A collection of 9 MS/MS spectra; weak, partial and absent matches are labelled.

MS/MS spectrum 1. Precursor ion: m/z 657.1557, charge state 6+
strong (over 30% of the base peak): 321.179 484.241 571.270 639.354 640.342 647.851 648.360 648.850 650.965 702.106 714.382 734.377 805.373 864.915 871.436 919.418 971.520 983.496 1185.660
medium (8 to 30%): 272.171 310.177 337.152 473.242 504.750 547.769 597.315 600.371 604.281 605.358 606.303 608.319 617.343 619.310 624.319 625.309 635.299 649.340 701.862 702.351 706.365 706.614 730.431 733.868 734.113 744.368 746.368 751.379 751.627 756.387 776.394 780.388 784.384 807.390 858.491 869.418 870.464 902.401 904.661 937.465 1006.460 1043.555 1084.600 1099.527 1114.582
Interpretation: SFENKPPAHIAASHLSE[+57.0215]PAKPAHSQNQSNFSSYSSK
Chance of being right: 20%
Could also be: SFENKPPAHIAASH[+57.0215]LSEPAKPAHSQNQSNFSSYSSK, 10%
Interpreted peaks (best match): y5 (571.27) | y7 (805.37) | y8 (919.42) | y3 (321.18) | b8 (871.44) | y4 (484.24) | y9 (1006.46) | b9 2+ (504.75) | b17 3+ (625.31) | y8-NH3 (902.40) | b17 2+ (937.47) | b21 3+ (756.39) | b14 2+ (744.37)

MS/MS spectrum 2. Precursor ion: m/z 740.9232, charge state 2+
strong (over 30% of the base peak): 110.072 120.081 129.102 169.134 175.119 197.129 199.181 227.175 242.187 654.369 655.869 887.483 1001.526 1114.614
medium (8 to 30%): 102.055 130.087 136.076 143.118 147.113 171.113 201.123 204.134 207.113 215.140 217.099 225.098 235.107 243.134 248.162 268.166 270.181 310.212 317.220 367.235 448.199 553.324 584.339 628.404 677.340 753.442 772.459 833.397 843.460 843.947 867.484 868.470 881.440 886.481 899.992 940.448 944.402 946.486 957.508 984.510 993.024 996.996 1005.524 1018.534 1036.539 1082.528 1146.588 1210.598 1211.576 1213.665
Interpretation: VAPVINN[+0.9840]GSPTILGK
Chance of being right: 99%
Chemical formula: C66H113N17O21; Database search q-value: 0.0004
Interpreted peaks: y1-H2O (129.10) | y10 (1001.53) | y11 (1114.61) | y13 2+ (655.87) | y9 (887.48) | y8 (772.46) | y1 (147.11) | internal-PVI (310.21) | b3 (268.17) | y2 (204.13) | y3 (317.22) | y6 (628.40) | y1-NH3 (130.09) | y10-NH3 (984.51) | b4 (367.24) | a2 (143.12) | b2 (171.11)

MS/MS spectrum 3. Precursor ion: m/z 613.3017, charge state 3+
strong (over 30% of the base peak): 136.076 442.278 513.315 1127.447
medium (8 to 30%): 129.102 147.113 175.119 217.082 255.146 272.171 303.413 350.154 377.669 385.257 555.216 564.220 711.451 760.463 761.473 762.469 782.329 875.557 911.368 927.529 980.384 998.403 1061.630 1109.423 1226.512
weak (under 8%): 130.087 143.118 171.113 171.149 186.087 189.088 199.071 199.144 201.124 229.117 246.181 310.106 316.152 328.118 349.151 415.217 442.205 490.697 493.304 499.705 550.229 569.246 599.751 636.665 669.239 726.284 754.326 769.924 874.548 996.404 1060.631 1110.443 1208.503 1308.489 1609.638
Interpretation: no reliable match

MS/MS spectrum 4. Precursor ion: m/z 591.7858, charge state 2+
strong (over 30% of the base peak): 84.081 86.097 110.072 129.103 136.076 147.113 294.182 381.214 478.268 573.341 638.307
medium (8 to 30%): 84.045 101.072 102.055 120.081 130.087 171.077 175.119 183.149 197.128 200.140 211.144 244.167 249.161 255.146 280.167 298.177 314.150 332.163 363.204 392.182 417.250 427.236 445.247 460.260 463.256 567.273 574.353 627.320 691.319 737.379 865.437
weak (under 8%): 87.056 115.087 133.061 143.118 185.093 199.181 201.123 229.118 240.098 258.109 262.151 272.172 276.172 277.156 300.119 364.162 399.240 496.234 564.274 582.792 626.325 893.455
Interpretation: STEQVAAFC[+71.0371]R
Chance of being right: 40%
Interpreted peaks: y5 (638.31) | y1 (175.12) | imm E-H2O (84.05) | imm F (120.08) | imm E (102.06) | y6 (737.38) | imm Q (101.07) | y4 (567.27) | y7 (865.44) | b2-H2O (171.08) | y3 (496.23) | b3-H2O (300.12)

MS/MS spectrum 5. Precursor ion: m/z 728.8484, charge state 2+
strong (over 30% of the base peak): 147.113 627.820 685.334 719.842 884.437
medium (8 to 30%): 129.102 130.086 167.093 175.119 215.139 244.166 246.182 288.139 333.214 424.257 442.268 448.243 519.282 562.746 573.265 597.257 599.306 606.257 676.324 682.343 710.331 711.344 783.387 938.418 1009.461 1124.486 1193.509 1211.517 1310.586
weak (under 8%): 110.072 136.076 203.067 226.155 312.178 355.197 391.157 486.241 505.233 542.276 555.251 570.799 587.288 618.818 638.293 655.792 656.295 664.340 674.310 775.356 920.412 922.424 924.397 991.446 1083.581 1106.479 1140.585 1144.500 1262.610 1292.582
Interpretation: no reliable match

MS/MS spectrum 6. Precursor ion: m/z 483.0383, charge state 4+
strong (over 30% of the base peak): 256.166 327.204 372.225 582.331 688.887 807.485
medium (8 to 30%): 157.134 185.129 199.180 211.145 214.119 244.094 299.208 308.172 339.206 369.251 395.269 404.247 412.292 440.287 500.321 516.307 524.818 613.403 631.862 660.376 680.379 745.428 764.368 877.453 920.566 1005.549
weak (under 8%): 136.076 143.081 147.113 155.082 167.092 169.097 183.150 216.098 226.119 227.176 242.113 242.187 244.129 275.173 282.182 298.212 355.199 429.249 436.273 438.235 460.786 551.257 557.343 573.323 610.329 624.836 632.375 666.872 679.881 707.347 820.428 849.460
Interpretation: LAAAILGGVDQIH[+57.0215]IKPGAK
Chance of being right: 75%
Interpreted peaks: y13 2+ (688.89) | b4 (327.20) | y10 2+ (582.33) | y4 (372.23) | b3 (256.17) | y7 (807.49) | b5 (440.29) | b2 (185.13) | a4 (299.21) | y12 2+ (660.38) | a2 (157.13) | internal-AAA (214.12) | y14 2+ (745.43) | y5 (500.32) | a5 (412.29) | y9 2+ (524.82) | internal-AAIL (369.25) | y6 (613.40) | y9-NH3 2+ (516.31) | y7 2+ (404.25) | internal-IL-CO (199.18) | internal-DQ (244.09) | y13-NH3 2+ (680.38) | y8 (920.57) | y11 2+ (631.86) | internal-IH[+57.0215] (308.17) | internal-AA (143.08) | y1 (147.11) | internal-PGA (226.12) | y4-NH3 (355.20) | y13-H2O 2+ (679.88) | internal-DQIH[+57.0215] (551.26) | internal-IL (227.18) | internal-IK (242.19) | internal-PG (155.08) | y8 2+ (460.79) | internal-DQ-CO (216.10) | internal-AIL (298.21) | y3 (275.17) | y10-H2O 2+ (573.32)

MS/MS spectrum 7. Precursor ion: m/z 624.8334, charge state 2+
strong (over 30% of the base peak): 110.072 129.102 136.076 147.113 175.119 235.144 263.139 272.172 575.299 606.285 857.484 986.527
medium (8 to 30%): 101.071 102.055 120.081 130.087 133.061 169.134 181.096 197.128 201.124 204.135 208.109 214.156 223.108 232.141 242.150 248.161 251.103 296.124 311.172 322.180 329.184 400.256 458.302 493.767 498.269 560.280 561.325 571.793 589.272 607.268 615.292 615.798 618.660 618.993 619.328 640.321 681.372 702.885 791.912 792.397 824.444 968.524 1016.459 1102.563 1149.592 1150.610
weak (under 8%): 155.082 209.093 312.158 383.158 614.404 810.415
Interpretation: VYEGE[+57.0215]RPLTK
Chance of being right: 70%
Interpreted peaks: imm Y (136.08) | a2 (235.14) | y8 (986.53) | y1-H2O (129.10) | y9 2+ (575.30) | y7 (857.48) | y1 (147.11) | b2 (263.14) | imm E (102.06) | y1-NH3 (130.09) | y9 (1149.59) | y8 2+ (493.77) | y2 (248.16) | b9 (1102.56) | y8-H2O (968.52) | y4 (458.30) | y5 (614.40)

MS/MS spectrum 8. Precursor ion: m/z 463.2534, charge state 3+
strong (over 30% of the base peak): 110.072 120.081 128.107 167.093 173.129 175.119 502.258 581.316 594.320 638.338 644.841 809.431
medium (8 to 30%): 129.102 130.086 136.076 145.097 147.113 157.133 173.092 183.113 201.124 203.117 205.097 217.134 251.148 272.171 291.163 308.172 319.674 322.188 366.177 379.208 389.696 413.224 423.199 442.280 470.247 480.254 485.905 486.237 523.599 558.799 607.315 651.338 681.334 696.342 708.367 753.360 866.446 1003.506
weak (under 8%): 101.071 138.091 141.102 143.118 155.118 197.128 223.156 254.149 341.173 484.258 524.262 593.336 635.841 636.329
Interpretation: VTAIH[+57.0215]IDPATHR
Chance of being right: 40%
Could also be: VTAIHIDPATH[+57.0215]R, 25%; VTAIHID[+57.0215]PATHR, 10%
Interpreted peaks (best match): y5 (581.32) | y8 2+ (502.26) | y11 2+ (644.84) | imm H (110.07) | y1 (175.12) | a2 (173.13) | y10 2+ (594.32) | y7 (809.43) | b2 (201.12) | y6 (696.34) | y8 (1003.51) | y9 2+ (558.80) | internal-TAIH[+57.0215] (480.25) | internal-IH[+57.0215] (308.17) | internal-AIH[+57.0215] (379.21) | internal-H[+57.0215]ID (423.20) | b11 2+ (607.32) | b2-H2O (183.11) | internal-TA (173.09) | y5 2+ (291.16) | y3 (413.22) | internal-TA-CO (145.10) | y4 (484.26) | y11-H2O 2+ (635.84) | b3-H2O (254.15) | y11-NH3 2+ (636.33)

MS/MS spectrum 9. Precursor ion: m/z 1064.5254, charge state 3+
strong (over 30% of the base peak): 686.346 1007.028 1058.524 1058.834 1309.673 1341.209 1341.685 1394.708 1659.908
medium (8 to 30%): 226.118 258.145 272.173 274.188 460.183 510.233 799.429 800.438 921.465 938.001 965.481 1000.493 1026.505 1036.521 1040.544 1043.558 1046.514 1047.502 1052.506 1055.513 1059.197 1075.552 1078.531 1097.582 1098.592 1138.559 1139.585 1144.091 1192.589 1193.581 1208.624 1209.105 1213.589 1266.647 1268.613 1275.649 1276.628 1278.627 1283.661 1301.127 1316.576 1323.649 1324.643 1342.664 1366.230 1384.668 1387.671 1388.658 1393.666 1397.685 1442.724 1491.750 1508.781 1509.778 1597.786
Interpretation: DTWGLSDEHFQPRPEAVQFFNVTTLQK via the M+1 peak
Chance of being right: 75%
Interpreted peaks: prec-NH3 3+ (1058.52) | y22 2+ (1309.67) | y24 2+ (1394.71) | b18 2+ (1047.50) | y9 iso1 (1098.59) | y9 (1097.58) | y16 2+ (938.00) | y18 2+ (1075.55) | b11 (1316.58) | y20 2+ (1208.62) | b24-NH3 2+ (1393.67) | b4 (460.18) | b22 2+ (1301.13) | y2-NH3 (258.15) | y19 2+ (1144.09)

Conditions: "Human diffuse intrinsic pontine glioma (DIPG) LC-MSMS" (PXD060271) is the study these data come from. organism=Homo sapiens. Whole cell lysates pulled down with anti-Flag affinity gel; eluates run on SDS-PAGE, Coomassie-stained, all bands excised and in-gel digested; LC-MS/MS on Q Exactive HF; proteins searched against human UniProt at 1% FDR. The sample: material: cells; extract: anti-Flag immunoprecipitation. The digesting enzyme was trypsin. Instrument = Q Exactive HF; fragmentation = HCD.